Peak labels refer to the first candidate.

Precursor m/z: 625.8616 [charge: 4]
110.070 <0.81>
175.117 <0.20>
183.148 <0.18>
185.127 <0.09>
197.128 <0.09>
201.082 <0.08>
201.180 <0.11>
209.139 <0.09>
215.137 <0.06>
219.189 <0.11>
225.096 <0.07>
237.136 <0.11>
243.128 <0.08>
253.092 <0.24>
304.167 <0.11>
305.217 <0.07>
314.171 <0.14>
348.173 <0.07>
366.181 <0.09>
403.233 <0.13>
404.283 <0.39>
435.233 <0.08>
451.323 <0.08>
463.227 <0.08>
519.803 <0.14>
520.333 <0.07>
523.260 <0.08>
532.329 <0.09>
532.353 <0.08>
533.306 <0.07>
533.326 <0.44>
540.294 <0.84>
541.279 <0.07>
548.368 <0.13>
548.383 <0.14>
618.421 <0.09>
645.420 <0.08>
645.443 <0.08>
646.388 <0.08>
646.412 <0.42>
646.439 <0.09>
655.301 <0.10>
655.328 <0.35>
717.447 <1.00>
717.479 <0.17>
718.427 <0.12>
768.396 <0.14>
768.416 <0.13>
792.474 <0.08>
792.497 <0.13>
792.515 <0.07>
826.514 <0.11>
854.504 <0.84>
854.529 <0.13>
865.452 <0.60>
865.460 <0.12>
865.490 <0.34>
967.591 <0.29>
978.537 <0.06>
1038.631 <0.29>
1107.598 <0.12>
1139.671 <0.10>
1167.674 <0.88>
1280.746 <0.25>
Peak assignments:
m/z 175.117: y1 +R
m/z 304.167: y2 +E
m/z 403.233: y3 +V
m/z 540.294: y4 +H
m/z 655.328: y5 +D
m/z 768.396: y6 +I
m/z 865.452: y7 +P
m/z 978.537: y8 +L
m/z 1107.598: y9 +E
m/z 404.283: b1 +[+304.2054]-V
m/z 533.326: b2 +E
m/z 646.412: b3 +I
m/z 717.447: b4 +A
m/z 854.504: b5 +H
m/z 967.591: b6 +I
m/z 1038.631: b7 +A
m/z 1167.674: b8 +E
m/z 1280.746: b9 +L
m/z 523.260: y4-NH3
m/z 618.421: a3
m/z 826.514: a5
m/z 1139.671: a8
m/z 209.139: internal HV-CO
m/z 237.136: internal HV
m/z 253.092: internal DH
m/z 314.171: internal EIA
m/z 366.181: internal IDH
m/z 110.070: immonium H
m/z 305.217: whole tag
First choice: [+304.2054]-VEIAHIAELIELPIDHVER (99%)
Modified residues: an iTRAQ 8-plex tag on the N-terminus; Monoisotopic mass: 2499.4004 Da; Error: +6.8 ppm; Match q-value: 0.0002; Observed mass: 2499.417 Da

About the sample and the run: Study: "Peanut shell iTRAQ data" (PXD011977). Source species: Arachis hypogaea. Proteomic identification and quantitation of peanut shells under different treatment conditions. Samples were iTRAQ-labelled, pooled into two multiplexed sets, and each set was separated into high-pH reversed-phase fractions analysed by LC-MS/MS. Conditions of this sample: run type: fraction series; material: shell; extract: high-pH reversed-phase peptide fraction; itraq channels: mixed treatment conditions. Enzyme used for proteolysis: trypsin. The mass spectrometer was TripleTOF 5600.